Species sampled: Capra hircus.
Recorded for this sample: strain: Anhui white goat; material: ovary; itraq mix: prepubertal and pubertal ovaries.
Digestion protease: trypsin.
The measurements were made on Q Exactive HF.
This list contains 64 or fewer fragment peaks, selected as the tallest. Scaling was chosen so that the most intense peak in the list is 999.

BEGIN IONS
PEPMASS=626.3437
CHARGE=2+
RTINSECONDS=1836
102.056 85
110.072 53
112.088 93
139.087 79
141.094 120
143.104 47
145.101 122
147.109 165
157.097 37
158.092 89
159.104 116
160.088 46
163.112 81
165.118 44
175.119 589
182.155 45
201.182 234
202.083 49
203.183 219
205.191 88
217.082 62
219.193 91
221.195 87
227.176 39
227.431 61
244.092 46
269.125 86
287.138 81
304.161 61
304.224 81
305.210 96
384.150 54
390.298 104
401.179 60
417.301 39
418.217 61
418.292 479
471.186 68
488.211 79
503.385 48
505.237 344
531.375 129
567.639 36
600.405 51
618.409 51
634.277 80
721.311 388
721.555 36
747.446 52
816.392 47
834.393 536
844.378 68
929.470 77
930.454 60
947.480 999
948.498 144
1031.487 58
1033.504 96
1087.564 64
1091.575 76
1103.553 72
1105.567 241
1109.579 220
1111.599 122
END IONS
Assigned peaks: [(175.119, "y1"), (304.161, "y2"), (505.237, "y4"), (634.277, "y5"), (721.311, "y6"), (834.393, "y7"), (418.292, "b1"), (531.375, "b2"), (618.409, "b3"), (747.446, "b4"), (158.092, "y1-NH3"), (287.138, "y2-NH3"), (401.179, "y3-NH3"), (488.211, "y4-NH3"), (816.392, "y7-H2O"), (600.405, "b3-H2O"), (390.298, "a1"), (503.385, "a2"), (102.056, "imm. E"), (112.088, "imm. R-NH3"), (305.210, "tag ion")]
ID: (itraq8)-LLSESNER 0.99
Modified residues: an iTRAQ 8-plex tag on the N-terminus | Molecular formula: C45[13C]7H90N15[15N]O19 | Precursor mass error: -3.6 ppm | Backbone bonds with an ion: 6 of 7 | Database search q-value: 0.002 | Measured neutral mass: 1250.673 Da | Residues whose order the peaks leave open: S5-N6